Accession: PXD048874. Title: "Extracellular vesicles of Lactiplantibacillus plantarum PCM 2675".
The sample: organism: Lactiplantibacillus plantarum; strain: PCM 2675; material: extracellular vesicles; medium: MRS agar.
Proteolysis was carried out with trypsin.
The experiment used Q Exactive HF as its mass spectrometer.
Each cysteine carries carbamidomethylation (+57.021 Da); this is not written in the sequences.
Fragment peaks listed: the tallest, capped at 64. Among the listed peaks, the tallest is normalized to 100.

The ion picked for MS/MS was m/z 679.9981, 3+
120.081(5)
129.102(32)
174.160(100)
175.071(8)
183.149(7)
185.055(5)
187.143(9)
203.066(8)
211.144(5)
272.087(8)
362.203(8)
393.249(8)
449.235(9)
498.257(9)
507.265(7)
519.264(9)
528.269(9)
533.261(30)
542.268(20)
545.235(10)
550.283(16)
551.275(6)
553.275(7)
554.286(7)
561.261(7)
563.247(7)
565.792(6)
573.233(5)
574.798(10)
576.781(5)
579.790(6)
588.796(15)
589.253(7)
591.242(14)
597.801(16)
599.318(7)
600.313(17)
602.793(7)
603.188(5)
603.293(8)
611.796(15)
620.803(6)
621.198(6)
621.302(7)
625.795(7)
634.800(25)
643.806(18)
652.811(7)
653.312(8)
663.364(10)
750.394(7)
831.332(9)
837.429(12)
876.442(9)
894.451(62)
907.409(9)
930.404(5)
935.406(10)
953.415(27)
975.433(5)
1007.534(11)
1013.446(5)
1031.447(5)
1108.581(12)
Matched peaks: y(3) +SQK (362.203), y(4) +S (449.235), y(5) +T (550.283), y(6) +L (663.364), y(7) +S (750.394), y(8) +S (837.429), y(9) +G (894.451), y(10) +L (1007.534), y(11) +T (1108.581), b(2) +DS (203.066), b(6) (621.198), b(8) +PI (831.332), b(9) +V (930.404), b(10) +T (1031.447), y(1)-H2O (129.102), y(9)-H2O (876.442), b(2)-H2O (185.055), b(3)-H2O (272.087), b(6)-H2O (603.188), b(10)-H2O (1013.446), a(2) (175.071)
Plausible peptides: {"DSSSDEPIVTLGSSLTSSQK": "99%"}
Modified residues: none
Molecular formula: C83H140N22O37
Monoisotopic mass: 2036.9750 Da
Precursor error: -1.2 ppm
Intensity explained: 32%
Backbone bonds with an ion: 12 of 19
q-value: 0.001
Neutral mass: 2036.972 Da
Order not fixed by the main ion series: D1-S2, S3-E6, P7-I8, S18-K20